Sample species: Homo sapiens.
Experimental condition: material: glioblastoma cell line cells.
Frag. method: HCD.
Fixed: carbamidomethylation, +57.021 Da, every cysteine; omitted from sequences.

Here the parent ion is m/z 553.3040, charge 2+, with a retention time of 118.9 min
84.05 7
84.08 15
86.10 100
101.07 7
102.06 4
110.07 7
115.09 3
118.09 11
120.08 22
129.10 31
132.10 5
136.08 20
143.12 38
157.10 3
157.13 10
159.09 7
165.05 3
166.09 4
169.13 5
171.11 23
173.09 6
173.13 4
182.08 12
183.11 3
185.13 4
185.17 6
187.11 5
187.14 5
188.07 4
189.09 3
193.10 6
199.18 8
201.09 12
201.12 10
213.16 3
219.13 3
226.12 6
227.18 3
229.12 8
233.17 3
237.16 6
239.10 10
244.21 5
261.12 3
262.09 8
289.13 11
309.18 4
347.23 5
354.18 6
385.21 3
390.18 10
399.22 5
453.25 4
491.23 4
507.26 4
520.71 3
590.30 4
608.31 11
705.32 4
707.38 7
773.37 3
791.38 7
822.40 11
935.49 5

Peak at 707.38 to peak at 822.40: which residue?
The two peaks differ by 115.02; this matches aspartate (D), residue mass 115.03.

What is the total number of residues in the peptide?
The peptide has 10 residues.

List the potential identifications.
GLLDVTCKTV - very high, 99%

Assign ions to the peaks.
84.08 is K-NH3 immonium, 86.10 is L/I immonium, 118.09 is y1, 143.12 is a2, 171.11 is b2, 199.18 is internal LL-CO, 201.12 is y2-H2O, 219.13 is y2, 227.18 is internal LL, 229.12 is internal LD, 262.09 is internal TC, 289.13 is internal CK, 347.23 is y3, 390.18 is internal TCK, 399.22 is b4, 491.23 is internal TCKT, 507.26 is y4, 590.30 is y5-H2O, 608.31 is y5, 707.38 is y6, 822.40 is y7, 935.49 is y8

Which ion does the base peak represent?
What appears at m/z 86.10 is L/I immonium, namely the immonium ion of leucine or isoleucine.

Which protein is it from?
S-phase kinase-associated protein 1 (SKP1, P63208), residues 114 to 123.